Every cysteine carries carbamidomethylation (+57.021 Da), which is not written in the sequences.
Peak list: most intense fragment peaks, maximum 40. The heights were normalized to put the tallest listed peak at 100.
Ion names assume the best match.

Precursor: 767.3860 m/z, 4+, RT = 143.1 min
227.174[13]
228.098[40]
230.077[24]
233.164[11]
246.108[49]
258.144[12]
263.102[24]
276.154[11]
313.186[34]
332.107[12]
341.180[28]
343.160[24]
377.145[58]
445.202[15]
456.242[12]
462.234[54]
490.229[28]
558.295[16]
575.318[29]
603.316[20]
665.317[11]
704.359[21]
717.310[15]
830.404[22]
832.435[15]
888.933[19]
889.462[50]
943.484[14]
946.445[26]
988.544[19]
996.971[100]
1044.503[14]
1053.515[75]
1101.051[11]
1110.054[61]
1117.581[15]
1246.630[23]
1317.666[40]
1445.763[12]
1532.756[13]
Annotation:
276.154 y2 +EK
462.234 y3 +W
575.318 y4 +L
704.359 y5 +E
988.544 y8 +VGK
1117.581 y9 +E
1246.630 y10 +E
1317.666 y11 +A
1445.763 y12 +K
888.933 y15++ +DES
946.445 y16++ +D
996.971 y17++ +T
1053.515 y18++ +I
1110.054 y19++ +L
246.108 b3 +SGT
258.144 y2-H2O
558.295 y4-NH3
1044.503 y18-H2O++
1101.051 y19-H2O++
228.098 b3-H2O
341.180 b4-H2O
830.404 b8-H2O
943.484 b9-H2O
227.174 internal IL
230.077 internal DN
263.102 internal FD
332.107 internal TDD
343.160 internal DNI
377.145 internal FDN
456.242 internal DNIL
490.229 internal IFDN
Suggested sequence: SGTIFDNILITDDESKAEEVGKELWEK
Certainty: 99%
PTMs: none; Formula: C135H212N32O49; Monoisotopic mass: 3065.5081 Da; Mass error: +2.2 ppm; Cleavages seen: 15 of 26; Source protein: Calreticulin (MEDL_18512, A0A8S3R7D4); Measured neutral mass: 3065.515 Da; Order taken from the database: S1-T3, I4-I8, D13-S15, V20-K22, E26-K27

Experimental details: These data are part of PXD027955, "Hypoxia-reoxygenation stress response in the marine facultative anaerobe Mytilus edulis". Source species: Mytilus edulis. Conditions of this sample: material: digestive gland mitochondria; extract: phosphoprotein enrichment; treatment: normoxic control. Digestion: trypsin. Instrument for these spectra: Q Exactive.